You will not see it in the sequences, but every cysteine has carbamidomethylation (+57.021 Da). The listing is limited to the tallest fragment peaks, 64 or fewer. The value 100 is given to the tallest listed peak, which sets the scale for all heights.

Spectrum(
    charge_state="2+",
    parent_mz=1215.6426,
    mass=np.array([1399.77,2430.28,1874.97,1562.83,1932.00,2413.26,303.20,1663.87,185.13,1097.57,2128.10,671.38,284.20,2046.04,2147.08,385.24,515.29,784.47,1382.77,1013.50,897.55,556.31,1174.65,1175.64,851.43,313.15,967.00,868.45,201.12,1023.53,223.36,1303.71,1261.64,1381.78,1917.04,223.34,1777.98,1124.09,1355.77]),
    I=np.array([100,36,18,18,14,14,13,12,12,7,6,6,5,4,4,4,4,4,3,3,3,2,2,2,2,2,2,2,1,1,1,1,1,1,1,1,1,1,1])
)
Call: ALVTNGPNTYPGANYIIRPDGVK (99%)
Modifications: none
Theoretical neutral mass: 2429.2703 Da
Matched intensity: 88%
Cleavages seen: 14 of 22
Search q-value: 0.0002
Protein match: Multifunctional fusion protein (rpoA, A0A060HJ87)
Position in protein: 419-441
Organism: Nitrososphaera viennensis
Precursor neutral mass: 2429.271 Da
Order not fixed by the main ion series: A1-L2, P7-N8, P11-A13, N14-Y15, P19-D20, G21-K23
Matched peaks:
303.20  y3
515.29  y5
671.38  y6
784.47  y7
897.55  y8
1174.65  y10
1399.77  y13
1562.83  y14
1663.87  y15
1874.97  y17
1932.00  y18
2046.04  y19
1023.53  y19^2+
2147.08  y20
185.13  b2
284.20  b3
385.24  b4
556.31  b6
868.45  b9
2128.10  b20
851.43  b9-17
1013.50  b10-18
2430.28  p
201.12  int(VT)
313.15  int(PNT)

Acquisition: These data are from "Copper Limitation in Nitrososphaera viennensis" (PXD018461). The sample was sourced from Nitrososphaera viennensis EN76. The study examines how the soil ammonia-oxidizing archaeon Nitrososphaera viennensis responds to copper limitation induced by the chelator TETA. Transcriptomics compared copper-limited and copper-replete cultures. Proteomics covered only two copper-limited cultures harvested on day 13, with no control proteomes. Sample details: strain: EN76; material: cells; treatment: copper limitation (TETA chelator); time: 13 days; extract: TRIzol protein extract. Protease: trypsin. Spectra from Q Exactive Plus. Fragment peaks have been charge-reduced to 1+ wherever their charge could be determined.